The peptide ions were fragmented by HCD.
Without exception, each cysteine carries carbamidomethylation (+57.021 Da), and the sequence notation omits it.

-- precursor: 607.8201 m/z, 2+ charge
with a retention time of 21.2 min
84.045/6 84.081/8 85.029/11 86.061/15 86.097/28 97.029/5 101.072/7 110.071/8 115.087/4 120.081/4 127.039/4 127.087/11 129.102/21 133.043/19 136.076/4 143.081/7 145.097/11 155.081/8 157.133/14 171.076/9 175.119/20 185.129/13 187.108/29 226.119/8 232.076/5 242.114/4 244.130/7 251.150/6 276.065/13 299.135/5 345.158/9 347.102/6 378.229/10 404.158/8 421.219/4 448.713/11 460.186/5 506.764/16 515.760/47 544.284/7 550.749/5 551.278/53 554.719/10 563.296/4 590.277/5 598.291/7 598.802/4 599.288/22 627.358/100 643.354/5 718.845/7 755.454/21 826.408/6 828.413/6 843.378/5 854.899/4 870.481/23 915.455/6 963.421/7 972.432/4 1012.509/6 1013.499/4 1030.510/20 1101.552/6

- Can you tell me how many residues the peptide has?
  A total of 10 residues.

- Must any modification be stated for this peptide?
  None to report.

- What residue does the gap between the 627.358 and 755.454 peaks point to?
  The residue mass of lysine (K) is 128.095, which matches the gap of 128.096.

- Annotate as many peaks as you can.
  175.119 → y1
627.358 → y5
755.454 → y6
378.229 → y6++
870.481 → y7
1030.510 → y8
515.760 → y8++
1101.552 → y9
551.278 → y9++
185.129 → b2
345.158 → b3
460.186 → b4
1012.509 → y8-H2O
157.133 → a2
226.119 → int PQ
232.076 → int AC
244.130 → int DK
276.065 → int CD
347.102 → int ACD
404.158 → int CDK
84.045 → imm Q-NH3
84.081 → imm K-NH3
86.097 → imm L/I
101.072 → imm Q
133.043 → imm C(cam)

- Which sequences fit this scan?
  IACDKPQQVR (confidence 0.99)

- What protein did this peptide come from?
  Collagen alpha-2(VI) chain (COL6A2, P12110), residues 775 to 784.

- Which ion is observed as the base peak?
  m/z 627.358 is y5: the last 5 residues (PQQVR), charge 1+.